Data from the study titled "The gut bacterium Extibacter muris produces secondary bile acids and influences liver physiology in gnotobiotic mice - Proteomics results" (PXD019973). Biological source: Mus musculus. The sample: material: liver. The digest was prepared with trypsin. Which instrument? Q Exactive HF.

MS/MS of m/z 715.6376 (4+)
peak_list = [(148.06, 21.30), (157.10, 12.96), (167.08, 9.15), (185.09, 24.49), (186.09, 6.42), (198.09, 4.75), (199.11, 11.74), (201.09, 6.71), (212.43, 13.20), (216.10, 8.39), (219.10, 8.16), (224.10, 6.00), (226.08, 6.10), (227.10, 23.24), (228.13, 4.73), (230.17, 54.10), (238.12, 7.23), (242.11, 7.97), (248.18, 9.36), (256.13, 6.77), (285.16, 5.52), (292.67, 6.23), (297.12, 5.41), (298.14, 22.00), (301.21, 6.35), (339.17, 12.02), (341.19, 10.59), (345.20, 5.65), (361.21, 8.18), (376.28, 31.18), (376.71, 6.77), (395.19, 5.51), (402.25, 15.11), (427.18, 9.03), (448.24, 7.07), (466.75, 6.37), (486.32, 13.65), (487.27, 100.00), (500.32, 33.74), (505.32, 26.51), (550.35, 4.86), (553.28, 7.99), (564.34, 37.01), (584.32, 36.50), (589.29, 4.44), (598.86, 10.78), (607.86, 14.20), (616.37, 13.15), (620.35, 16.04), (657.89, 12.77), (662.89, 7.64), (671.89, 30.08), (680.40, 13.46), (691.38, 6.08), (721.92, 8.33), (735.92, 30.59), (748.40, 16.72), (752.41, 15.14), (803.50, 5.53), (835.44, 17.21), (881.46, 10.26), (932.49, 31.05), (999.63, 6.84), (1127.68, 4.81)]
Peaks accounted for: 376.28 y1 | 505.32 y2 | 620.35 y3 | 691.38 y4 | 748.40 y5 | 835.44 y6 | 932.49 y7 | 466.75 y7(2+) | 345.20 b1 | 803.50 b3 | 402.25 b3(2+) | 999.63 b5 | 500.32 b5(2+) | 1127.68 b6 | 564.34 b6(2+) | 607.86 b7(2+) | 671.89 b8(2+) | 735.92 b9(2+) | 598.86 b7-18(2+) | 662.89 b8-18(2+) | 198.09 int SGA-18 | 216.10 int SGA | 224.10 int PSG-18 | 238.12 int PSA-18 | 242.11 int PSG | 256.13 int PSA | 230.17 tag ion
Top hit: [+229.1629]-DK[+229.1629]TPVQSQQPSATTPSGADEK[+229.1629]
Conf.: 99%
Molecular formula: C113[13C]12H206N29[15N]3O43
Monoisotopic mass: 2858.5230 Da
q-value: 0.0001
Protein's organism: Mus musculus
Order not fixed by the main ion series: K2-T3, P4-V5, P10-T14